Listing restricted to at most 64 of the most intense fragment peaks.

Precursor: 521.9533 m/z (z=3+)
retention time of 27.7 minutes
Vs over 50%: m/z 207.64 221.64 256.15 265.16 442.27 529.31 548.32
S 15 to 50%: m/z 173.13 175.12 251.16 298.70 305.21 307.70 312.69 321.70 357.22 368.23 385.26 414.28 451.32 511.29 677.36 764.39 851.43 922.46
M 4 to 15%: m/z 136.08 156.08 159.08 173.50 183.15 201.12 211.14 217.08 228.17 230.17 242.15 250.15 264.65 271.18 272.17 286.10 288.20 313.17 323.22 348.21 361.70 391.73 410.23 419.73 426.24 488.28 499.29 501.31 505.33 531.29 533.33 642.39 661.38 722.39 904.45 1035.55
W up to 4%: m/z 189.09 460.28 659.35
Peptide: [+304.2071]-HSLASSEYPIR 0.99
Mods: a TMTpro tag on the N-terminus
Error: +0.2 ppm
Bonds covered: 10 of 10
Protein match: Galactokinase (Galk1, A0A8I6ARU6)
Residues: 229-239
Precursor neutral mass: 1562.838 Da
Fragment ions: 136.08 Y immonium | 159.08 internal-AS | 173.13 internal-SL-CO | 175.12 y1 | 183.15 internal-PI-CO | 189.09 internal-SE-CO | 201.12 internal-SL | 211.14 internal-PI | 217.08 internal-SE | 221.64 b1++ | 256.15 b2-H2O++ | 265.16 b2++ | 271.18 y2-NH3 | 288.20 y2 | 305.21 whole tag | 312.69 b3-H2O++ | 321.70 b3++ | 348.21 b4-H2O++ | 357.22 b4++ | 368.23 y3-NH3 | 385.26 y3 | 391.73 b5-H2O++ | 414.28 a1 | 442.27 b1 | 501.31 a2 | 511.29 b2-H2O | 529.31 b2 | 531.29 y4-NH3 | 548.32 y4 | 642.39 b3 | 659.35 y5-H2O | 677.36 y5 | 764.39 y6 | 851.43 y7 | 904.45 y8-H2O | 922.46 y8 | 1035.55 y9

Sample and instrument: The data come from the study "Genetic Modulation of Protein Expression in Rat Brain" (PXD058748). Source organism: Rattus norvegicus. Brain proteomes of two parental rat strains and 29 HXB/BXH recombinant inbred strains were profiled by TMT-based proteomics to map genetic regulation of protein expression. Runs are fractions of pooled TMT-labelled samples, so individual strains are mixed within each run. Recorded for this sample: material: whole brain. Protein digestion was performed with trypsin. The measurements used Orbitrap Fusion as the mass spectrometer and HCD for fragmentation.